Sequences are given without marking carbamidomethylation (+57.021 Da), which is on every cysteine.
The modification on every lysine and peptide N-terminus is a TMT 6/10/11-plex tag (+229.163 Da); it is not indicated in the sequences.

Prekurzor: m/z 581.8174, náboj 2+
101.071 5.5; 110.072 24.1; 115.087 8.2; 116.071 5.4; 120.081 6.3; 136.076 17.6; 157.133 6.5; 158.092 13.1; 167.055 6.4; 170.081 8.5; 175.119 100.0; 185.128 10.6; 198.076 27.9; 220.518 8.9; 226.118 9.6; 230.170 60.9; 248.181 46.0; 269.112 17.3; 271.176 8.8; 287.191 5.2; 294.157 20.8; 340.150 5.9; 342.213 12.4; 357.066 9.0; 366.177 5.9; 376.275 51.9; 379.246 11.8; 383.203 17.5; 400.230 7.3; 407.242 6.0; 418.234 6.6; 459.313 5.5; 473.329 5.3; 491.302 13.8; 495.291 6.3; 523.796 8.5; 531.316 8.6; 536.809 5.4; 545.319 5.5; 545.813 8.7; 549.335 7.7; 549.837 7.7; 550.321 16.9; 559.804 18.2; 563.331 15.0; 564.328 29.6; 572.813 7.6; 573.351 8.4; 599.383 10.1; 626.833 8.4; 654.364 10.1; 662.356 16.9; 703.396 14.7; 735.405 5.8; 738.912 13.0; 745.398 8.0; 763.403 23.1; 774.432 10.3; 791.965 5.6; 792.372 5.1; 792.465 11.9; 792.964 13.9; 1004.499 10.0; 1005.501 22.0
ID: GMLMTPQR, very high
Modifications: only the fixed ones
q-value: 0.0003
Taxon: Oceanidesulfovibrio marinus
Peak labels: [(175.119, "y1"), (230.170, "tag ion"), (763.403, "b5"), (383.203, "y3-17"), (662.356, "b4"), (158.092, "y1-17"), (531.316, "b3"), (745.398, "y6"), (572.813, "prec-18^2"), (400.230, "y3"), (418.234, "b2"), (735.405, "a5"), (101.071, "imm Q"), (287.191, "b1")]

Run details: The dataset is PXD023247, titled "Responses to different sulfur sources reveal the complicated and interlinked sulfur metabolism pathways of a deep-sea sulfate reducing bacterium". The analysed material came from Oceanidesulfovibrio marinus. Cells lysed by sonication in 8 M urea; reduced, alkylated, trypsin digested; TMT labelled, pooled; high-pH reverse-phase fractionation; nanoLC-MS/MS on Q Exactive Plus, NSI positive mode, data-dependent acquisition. The sample: run type: fraction series; strain: CS1; material: cells. The protease used was trypsin. Measured on Q Exactive Plus (HCD).